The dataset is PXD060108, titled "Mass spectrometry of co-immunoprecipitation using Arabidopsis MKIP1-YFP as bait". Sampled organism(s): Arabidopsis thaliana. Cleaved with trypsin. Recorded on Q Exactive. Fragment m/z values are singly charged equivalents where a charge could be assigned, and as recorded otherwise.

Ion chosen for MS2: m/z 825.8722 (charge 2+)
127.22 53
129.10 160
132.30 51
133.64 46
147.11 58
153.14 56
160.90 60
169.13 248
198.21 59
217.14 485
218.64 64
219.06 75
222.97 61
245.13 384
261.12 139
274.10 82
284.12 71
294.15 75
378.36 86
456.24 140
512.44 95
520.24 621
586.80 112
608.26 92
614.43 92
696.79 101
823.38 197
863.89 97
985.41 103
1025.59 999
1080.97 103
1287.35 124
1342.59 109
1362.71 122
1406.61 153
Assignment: IMASDYFTTTPEM[Oxidation]K
Match confidence: 0.90
PTMs: oxidation on M13; Elemental formula: C72H111N15O25S2; Theoretical neutral mass: 1649.7317 Da; Cleavages seen: 5 of 13; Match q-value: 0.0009; Order not shown by the fragments: I1-M2, A3-F7, P11-E12
Ion assignments: 129.10 -> y1-18, 147.11 -> y1, 217.14 -> a2, 245.13 -> b2, 274.10 -> int ASD, 294.15 -> y2, 456.24 -> y4-64, 520.24 -> y4, 823.38 -> y7, 1406.61 -> y12